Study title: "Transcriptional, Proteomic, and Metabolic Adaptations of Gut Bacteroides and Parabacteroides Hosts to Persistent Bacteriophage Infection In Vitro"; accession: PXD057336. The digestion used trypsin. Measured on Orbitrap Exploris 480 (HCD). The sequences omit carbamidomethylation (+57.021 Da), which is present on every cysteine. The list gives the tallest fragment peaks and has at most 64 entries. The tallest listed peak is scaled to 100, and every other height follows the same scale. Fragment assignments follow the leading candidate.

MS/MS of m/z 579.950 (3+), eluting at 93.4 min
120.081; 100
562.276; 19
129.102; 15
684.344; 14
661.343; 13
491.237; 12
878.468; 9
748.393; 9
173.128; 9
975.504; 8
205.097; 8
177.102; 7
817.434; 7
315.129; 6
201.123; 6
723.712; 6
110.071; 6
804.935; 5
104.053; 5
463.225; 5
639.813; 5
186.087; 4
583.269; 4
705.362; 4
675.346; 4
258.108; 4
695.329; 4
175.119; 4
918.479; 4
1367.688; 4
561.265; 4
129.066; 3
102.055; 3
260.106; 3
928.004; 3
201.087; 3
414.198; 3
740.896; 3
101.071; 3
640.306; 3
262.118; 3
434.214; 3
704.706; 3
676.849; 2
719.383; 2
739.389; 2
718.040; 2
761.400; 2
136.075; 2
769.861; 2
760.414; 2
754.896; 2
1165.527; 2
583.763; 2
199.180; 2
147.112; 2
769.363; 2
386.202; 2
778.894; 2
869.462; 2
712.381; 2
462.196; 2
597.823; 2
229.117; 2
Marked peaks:
ion	m/z
y(1)	175.12
y(6)	719.38
y(10)	1165.53
y(10)++	583.27
y(11)++	639.81
y(13)++	769.36
b(2)	201.12
y(3)-NH3	386.20
y(12)-NH3++	695.33
a(2)	173.13
Q immonium	101.07
E immonium	102.06
M immonium	104.05
y(13)++ isotope	769.86
Top candidate: SLMQLAEDMGMKVER [probable, 90%]
Formula: C71H124N20O24S3; Explained intensity: 14%; Bonds covered: 5 of 14; Residues whose order the peaks leave open: S1-L2, M3-Q4, A6-M9, G10-E14
Apparently also in the isolation window: FGGAEVFIKPASHGTGVVAGGAMR/4 at m/z 579.80, with b(2) 205.10, b(3) 262.12, y(4) 434.21, b(5) 462.20, y(5) 491.24, b(6) 561.27, y(6) 562.28, y(7) 661.34, y(8) 760.41, y(9) 817.43, y(10) 918.48, y(11) 975.50, y(15) 1367.69